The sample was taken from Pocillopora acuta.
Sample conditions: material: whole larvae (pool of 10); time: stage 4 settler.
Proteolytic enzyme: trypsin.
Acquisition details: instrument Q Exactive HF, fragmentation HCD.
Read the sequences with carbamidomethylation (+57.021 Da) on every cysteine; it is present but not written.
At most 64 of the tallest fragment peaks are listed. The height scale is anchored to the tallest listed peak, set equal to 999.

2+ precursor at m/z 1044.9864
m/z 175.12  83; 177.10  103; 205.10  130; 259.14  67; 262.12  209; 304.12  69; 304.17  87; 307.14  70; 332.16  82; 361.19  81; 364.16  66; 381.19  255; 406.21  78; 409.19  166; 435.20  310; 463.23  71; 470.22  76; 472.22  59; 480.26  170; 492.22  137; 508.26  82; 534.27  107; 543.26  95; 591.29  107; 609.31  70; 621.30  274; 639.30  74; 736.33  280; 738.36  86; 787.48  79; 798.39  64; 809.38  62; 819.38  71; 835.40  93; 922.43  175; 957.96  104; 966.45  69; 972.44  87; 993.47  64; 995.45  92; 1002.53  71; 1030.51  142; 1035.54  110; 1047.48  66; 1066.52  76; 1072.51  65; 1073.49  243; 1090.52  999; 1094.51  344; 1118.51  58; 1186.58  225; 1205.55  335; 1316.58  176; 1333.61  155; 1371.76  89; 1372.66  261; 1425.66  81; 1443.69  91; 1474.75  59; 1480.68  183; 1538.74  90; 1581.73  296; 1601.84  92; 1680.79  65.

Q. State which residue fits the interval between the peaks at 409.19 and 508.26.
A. A residue mass of 99.07, that of valine (V), matches the observed gap of 99.07.

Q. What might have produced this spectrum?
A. GFGFVTFQDPASVDSVCQK, probability 0.99

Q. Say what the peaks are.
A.
1090.52: y10
1205.55: y11
435.20: y3
1581.73: y14
736.33: y6
621.30: y5
381.19: a4
1073.49: y10-NH3
262.12: b3
1480.68: y13
1316.58: y12-NH3
922.43: y8
480.26: a5
409.19: b4
1333.61: y12
205.10: b2
591.29: b6-H2O
534.27: y4
177.10: a2
835.40: y7
304.17: internal GFV
738.36: b7-H2O
508.26: b5
470.22: internal PASVD
609.31: b6
1072.51: y10-H2O
1680.79: y15
993.47: y9

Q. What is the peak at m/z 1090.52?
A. The m/z 1090.52 peak is y10, meaning the last 10 residues (PASVDSVCQK), charge 1+.